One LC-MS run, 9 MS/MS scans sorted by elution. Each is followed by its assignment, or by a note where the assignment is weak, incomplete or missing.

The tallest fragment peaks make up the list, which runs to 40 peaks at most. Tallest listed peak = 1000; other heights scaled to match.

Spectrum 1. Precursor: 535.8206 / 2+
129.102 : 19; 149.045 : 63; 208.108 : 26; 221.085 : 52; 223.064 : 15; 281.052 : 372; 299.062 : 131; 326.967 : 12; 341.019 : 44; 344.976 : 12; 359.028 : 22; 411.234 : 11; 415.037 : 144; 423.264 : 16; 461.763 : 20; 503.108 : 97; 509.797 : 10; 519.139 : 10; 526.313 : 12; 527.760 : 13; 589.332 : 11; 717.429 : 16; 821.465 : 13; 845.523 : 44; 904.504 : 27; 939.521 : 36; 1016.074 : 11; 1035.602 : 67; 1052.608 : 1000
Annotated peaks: y7 at 845.523; b2-H2O at 208.108; b8-NH3 2+ at 461.763; y7 2+ at 423.264; y6 at 717.429; b7-NH3 at 821.465; y5 at 589.332; b7-NH3 2+ at 411.234
Proposed sequence: QPKKRAETL
Reliability: very likely
Elemental formula: C46H83N15O14
Precursor error: +2.1 ppm
Matched intensity: 7%
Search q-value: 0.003
Measured neutral mass: 1069.627 Da

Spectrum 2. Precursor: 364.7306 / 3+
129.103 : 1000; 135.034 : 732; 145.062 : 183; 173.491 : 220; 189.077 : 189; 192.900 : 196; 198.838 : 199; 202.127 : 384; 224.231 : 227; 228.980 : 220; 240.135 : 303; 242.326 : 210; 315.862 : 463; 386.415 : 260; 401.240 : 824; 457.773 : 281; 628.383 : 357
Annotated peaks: nothing assigned
Proposed sequence: unidentified
Measured neutral mass: 1091.170 Da

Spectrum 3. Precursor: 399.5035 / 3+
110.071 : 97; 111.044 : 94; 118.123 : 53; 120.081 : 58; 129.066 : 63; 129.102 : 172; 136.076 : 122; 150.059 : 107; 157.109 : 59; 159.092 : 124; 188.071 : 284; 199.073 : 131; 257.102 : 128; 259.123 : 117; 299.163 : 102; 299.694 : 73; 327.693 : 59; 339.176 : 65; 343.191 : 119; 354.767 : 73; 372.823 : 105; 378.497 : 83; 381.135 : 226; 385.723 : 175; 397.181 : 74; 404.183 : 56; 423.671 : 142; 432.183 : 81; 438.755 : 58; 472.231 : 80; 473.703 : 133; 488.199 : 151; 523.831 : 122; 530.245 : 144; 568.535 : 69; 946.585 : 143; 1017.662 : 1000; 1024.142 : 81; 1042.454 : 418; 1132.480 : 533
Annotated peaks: nothing assigned
Proposed sequence: no reliable match
Measured neutral mass: 1195.489 Da

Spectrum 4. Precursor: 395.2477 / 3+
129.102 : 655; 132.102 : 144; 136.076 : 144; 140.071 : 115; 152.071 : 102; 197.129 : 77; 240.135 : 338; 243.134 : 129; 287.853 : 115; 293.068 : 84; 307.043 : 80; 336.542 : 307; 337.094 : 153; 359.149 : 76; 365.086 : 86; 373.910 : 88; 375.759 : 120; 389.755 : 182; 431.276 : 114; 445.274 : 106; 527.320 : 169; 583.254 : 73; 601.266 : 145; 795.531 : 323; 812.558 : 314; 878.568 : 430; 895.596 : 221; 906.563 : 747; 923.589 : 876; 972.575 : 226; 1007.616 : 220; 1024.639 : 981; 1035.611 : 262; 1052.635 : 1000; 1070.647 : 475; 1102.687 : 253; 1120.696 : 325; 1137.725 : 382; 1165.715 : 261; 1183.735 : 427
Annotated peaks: b8 at 1052.635; a8 at 1024.639; b7 at 923.589; b7-NH3 at 906.563; prec at 1183.735; b6 at 795.531; b8-NH3 at 1035.611; a7 at 895.596; b6-NH3 2+ at 389.755; y1 at 132.102; y2-H2O at 243.134
Proposed sequence: RLRLKQQEL
Reliability: likely
Not ruled out: QKRRLLQEI - long shot
Another sequence also explains some of the peaks.
Measured neutral mass: 1182.721 Da

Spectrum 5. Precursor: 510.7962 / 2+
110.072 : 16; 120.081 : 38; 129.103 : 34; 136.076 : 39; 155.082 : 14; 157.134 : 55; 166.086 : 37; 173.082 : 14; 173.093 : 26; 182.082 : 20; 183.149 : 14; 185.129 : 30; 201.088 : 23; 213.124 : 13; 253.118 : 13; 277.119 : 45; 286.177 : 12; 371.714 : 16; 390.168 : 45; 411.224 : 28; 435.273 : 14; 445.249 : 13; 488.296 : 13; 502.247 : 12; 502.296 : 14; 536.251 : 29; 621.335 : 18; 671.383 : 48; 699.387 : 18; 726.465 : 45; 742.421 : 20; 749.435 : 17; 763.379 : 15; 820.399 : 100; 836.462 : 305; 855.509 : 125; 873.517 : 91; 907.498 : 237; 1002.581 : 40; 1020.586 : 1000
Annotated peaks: prec at 1020.586; y7 at 836.462; y8 at 907.498; b8 at 855.509; a2 at 157.134; b7 at 726.465; y2-H2O at 277.119; imm(F) at 120.081; y1 at 166.086; b2 at 185.129; y5 at 621.335; y6 at 749.435; y8-H2O 2+ at 445.249
Proposed sequence: LASKRAVEF
Reliability: near certain
Elemental formula: C46H77N13O13
Precursor error: +1.4 ppm
Matched intensity: 73%
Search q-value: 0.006
Measured neutral mass: 1019.578 Da

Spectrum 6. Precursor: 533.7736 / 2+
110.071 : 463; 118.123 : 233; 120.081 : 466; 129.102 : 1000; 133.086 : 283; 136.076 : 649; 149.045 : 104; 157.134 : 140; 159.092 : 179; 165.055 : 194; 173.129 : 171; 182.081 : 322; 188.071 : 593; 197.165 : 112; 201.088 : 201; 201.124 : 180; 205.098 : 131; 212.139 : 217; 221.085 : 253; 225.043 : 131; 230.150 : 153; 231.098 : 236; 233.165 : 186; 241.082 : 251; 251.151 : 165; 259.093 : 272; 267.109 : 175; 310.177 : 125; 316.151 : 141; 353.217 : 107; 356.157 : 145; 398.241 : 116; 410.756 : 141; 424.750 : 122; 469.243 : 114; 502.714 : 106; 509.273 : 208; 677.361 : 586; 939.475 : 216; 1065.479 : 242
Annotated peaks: nothing assigned
Proposed sequence: no confident match
Measured neutral mass: 1065.533 Da

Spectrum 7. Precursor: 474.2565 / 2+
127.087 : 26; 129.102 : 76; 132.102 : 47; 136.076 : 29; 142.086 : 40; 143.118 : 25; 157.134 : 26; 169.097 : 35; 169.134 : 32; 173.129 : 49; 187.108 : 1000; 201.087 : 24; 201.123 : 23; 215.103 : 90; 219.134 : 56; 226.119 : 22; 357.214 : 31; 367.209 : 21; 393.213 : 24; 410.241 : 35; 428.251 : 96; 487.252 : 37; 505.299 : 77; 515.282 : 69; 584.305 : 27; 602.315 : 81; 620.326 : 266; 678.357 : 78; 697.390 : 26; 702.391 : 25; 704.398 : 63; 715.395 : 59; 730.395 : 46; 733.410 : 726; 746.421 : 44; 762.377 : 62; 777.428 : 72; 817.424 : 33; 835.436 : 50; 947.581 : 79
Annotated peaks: a2 at 187.108; y7 at 733.410; y6 at 620.326; internal LDKA at 428.251; b2 at 215.103; y6-H2O at 602.315; y5 at 505.299; y7-H2O at 715.395; y2 at 219.134; y1 at 132.102; internal LDK at 357.214; y2-H2O at 201.123; y7 2+ at 367.209
Proposed sequence: DVLDKASSL
Reliability: very likely
Elemental formula: C40H70N10O16
Precursor error: +1.4 ppm
Matched intensity: 69%
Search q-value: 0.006
Measured neutral mass: 946.498 Da

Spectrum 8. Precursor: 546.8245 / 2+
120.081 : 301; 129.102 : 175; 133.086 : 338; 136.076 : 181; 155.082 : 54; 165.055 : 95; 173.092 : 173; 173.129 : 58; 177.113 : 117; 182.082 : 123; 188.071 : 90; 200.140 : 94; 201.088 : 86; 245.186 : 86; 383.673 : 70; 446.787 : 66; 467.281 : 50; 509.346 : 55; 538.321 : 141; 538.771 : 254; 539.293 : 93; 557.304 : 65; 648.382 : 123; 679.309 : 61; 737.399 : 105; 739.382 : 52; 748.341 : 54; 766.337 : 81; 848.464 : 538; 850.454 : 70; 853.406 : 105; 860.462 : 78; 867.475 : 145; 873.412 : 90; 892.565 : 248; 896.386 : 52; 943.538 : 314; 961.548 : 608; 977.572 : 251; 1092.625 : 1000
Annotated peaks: b8 at 961.548; b7 at 848.464; b8-H2O at 943.538; y7 at 892.565; imm(Y) at 136.076; a2 at 173.092; b5-H2O at 539.293; b2 at 201.088; y2 at 245.186; y7 2+ at 446.787; b5 at 557.304
Proposed sequence: AESLRYKLL
Reliability: likely
Measured neutral mass: 1091.634 Da

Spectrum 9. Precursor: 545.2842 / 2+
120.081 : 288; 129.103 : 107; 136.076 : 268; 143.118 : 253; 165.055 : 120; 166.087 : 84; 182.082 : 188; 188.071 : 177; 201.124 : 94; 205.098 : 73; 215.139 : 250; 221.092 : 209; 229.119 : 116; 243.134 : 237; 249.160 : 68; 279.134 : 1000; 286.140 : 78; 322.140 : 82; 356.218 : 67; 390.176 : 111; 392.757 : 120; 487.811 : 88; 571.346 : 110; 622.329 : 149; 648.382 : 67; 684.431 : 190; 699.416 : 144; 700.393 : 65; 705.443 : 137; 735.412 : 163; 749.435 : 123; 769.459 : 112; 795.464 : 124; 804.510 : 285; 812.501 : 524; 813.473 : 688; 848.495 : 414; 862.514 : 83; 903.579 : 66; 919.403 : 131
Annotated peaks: a2 at 215.139; b2 at 243.134; y3 at 390.176; y1 at 205.098; b3 at 356.218; b6 at 700.393
Proposed sequence: LELTDKANW
Reliability: toss-up
Measured neutral mass: 1088.554 Da

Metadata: Species sampled: Homo sapiens. Conditions of this sample: material: primary tumor tissue (colon); clinical group: colorectal signet ring cell carcinoma; extract: HLA class I peptides (W6/32 immunoprecipitation). The peptides were analyzed without enzymatic digestion. Source instrument: Orbitrap Ascend.